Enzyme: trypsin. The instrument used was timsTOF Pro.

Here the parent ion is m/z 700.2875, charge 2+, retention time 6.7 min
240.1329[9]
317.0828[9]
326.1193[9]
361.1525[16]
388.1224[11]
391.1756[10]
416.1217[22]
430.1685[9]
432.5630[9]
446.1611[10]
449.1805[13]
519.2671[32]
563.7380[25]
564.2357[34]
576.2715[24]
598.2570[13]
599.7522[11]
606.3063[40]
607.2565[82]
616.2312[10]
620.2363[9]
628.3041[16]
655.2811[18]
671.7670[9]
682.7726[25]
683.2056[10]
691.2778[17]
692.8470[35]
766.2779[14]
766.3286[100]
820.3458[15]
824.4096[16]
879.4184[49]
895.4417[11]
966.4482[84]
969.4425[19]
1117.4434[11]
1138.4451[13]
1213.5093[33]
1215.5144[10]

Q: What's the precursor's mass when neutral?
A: The calculation (m/z − 1.00728) × 2 returns 1398.560 Da.

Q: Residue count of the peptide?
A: It has 12 residues.

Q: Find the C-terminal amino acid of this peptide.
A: Lysine, i.e. K.

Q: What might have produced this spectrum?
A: GESC(cam)SLC(cam)SKEDK (confidence 0.99)

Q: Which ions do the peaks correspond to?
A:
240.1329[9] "unassigned"
317.0828[9] "unassigned"
326.1193[9] "unassigned"
361.1525[16] "internal C(cam)SL"
388.1224[11] "unassigned"
391.1756[10] "y3"
416.1217[22] "b4-H2O"
430.1685[9] "unassigned"
432.5630[9] "unassigned"
446.1611[10] "unassigned"
449.1805[13] "unassigned"
519.2671[32] "y4"
563.7380[25] "y9++"
564.2357[34] "y9++ 13C"
576.2715[24] "unassigned"
598.2570[13] "y10-H2O++"
599.7522[11] "unassigned"
606.3063[40] "y5"
607.2565[82] "y10++"
616.2312[10] "b6-H2O"
620.2363[9] "unassigned"
628.3041[16] "unassigned"
655.2811[18] "unassigned"
671.7670[9] "y11++"
682.7726[25] "unassigned"
683.2056[10] "unassigned"
691.2778[17] "p-H2O++"
692.8470[35] "unassigned"
766.2779[14] "unassigned"
766.3286[100] "y6"
820.3458[15] "unassigned"
824.4096[16] "unassigned"
879.4184[49] "y7"
895.4417[11] "unassigned"
966.4482[84] "y8"
969.4425[19] "unassigned"
1117.4434[11] "unassigned"
1138.4451[13] "b10"
1213.5093[33] "y10"
1215.5144[10] "unassigned"

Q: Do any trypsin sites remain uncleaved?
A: 1; cleavage was missed after K9.

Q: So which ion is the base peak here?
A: The identity of the m/z 766.3286 peak is y6: the last 6 residues (CSKEDK), charge 1+.

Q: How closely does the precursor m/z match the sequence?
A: We calculate m/z 700.2950, so the error is -10.8 ppm.

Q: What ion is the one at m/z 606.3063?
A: At m/z 606.3063 the ion is y5, which denotes the last 5 residues (SKEDK), charge 1+.